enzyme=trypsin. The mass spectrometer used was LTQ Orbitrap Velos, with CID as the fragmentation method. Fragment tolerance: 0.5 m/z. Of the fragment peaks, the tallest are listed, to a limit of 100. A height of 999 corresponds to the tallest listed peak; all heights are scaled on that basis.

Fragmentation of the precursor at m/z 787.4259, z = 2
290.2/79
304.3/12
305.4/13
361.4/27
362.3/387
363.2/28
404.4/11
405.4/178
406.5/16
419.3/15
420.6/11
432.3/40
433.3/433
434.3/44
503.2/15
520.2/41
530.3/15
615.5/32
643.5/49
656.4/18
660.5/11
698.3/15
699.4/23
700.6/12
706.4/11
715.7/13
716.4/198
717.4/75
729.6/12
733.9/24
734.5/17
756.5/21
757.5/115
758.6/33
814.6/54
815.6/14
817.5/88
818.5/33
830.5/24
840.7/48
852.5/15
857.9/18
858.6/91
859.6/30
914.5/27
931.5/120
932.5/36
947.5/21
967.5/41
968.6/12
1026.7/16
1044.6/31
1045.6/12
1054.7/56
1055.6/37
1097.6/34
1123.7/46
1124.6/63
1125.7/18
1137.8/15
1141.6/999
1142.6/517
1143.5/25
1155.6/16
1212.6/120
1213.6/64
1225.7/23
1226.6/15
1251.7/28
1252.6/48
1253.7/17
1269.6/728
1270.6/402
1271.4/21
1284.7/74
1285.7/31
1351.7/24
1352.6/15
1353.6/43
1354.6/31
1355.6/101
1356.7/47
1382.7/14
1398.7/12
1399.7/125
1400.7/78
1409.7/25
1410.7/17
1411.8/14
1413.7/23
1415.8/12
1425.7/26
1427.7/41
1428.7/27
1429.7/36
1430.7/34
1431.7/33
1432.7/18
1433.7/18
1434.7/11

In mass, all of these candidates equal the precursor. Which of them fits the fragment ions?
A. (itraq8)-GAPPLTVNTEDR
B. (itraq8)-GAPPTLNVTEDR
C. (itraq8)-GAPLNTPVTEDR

Answer: C

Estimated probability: 99%
Labelled peaks: 290.2 y2 | 362.3 b1 | 363.2 b1 iso1 | 405.4 a2 | 419.3 y3 | 433.3 b2 | 434.3 b2 iso1 | 520.2 y4 | 615.5 a4 | 643.5 b4 | 699.4 y6-NH3 | 700.6 y6-NH3 iso1 | 716.4 y6 | 717.4 y6 iso1 | 757.5 b5 | 758.6 b5 iso1 | 817.5 y7 | 818.5 y7 iso1 | 830.5 a6 | 840.7 b6-H2O | 858.6 b6 | 859.6 b6 iso1 | 914.5 y8-NH3 | 931.5 y8 | 932.5 y8 iso1 | 1044.6 y9 | 1045.6 y9 iso1 | 1054.7 b8 | 1055.6 b8 iso1 | 1123.7 y10-H2O | 1124.6 y10-NH3 | 1125.7 y10-NH3 iso1 | 1141.6 y10 | 1142.6 y10 iso1 | 1212.6 y11 | 1213.6 y11 iso1 | 1284.7 b10 | 1285.7 b10 iso1 | 1399.7 b11 | 1400.7 b11 iso1